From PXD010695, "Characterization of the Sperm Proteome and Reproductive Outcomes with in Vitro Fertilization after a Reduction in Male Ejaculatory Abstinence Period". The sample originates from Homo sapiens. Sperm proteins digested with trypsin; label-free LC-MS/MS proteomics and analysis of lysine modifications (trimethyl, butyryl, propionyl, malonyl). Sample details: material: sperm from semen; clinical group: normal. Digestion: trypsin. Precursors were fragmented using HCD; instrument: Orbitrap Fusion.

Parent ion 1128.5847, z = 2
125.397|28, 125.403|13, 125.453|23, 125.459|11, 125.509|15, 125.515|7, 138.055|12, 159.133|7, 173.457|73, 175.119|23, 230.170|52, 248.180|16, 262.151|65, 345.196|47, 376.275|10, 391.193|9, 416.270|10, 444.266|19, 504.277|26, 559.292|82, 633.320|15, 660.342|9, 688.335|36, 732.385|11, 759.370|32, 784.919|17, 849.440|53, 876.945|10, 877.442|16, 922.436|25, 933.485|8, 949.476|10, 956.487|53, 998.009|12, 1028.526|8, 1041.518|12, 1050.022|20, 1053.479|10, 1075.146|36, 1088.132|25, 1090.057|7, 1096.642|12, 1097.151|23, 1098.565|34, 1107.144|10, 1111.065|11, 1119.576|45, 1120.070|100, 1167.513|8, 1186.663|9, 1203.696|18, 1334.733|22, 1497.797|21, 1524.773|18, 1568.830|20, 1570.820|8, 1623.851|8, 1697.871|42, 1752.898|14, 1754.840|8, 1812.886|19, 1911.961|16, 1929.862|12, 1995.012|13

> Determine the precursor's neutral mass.
2255.155 Da, from (m/z − 1.00728) × 2.

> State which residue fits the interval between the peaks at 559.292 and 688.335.
Here the gap is 129.043, a match for glutamate (E) with its residue mass of 129.043.

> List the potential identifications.
#1 (tmt)-DVDEAYMNK(tmt)VELESR, very high

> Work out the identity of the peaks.
  1120.07 p-NH3(2+)
  559.29 b3
  262.15 y2
  849.44 y12(2+)
  956.49 y14(2+)
  230.17 tag ion
  345.20 b1
  1119.58 p-H2O(2+)
  1697.87 y12
  688.34 b4
  759.37 b5
  504.28 y4
  922.44 b6
  175.12 y1
  1334.73 y9
  1497.80 y10
  1568.83 y11
  444.27 b2
  1812.89 y13
  1524.77 b9
  1203.70 y8
  784.92 y11(2+)
  1911.96 y14
  877.44 b11(2+) isotope
  633.32 y5
  1752.90 b11
  1995.01 b13
  998.01 b13(2+)
  1041.52 b14(2+)
  732.39 y6
  1053.48 b7
  416.27 a2
  876.95 b11(2+)
  660.34 a4
  391.19 y3
  1186.66 y8-NH3
  1167.51 b8
  933.49 b12(2+)
  1623.85 b10

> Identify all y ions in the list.
y1, y2, y3, y4, y5, y6, y8, y9, y10, y11, y12, y13 and y14.

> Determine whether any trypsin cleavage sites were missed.
Uncut after K9; total 1.

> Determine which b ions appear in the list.
b1, b2, b3, b4, b5, b6, b7, b8, b9, b10, b11, b12, b13 and b14.

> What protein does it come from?
Keratin, type II cytoskeletal 8 (KRT8, P05787), residues 199 to 213.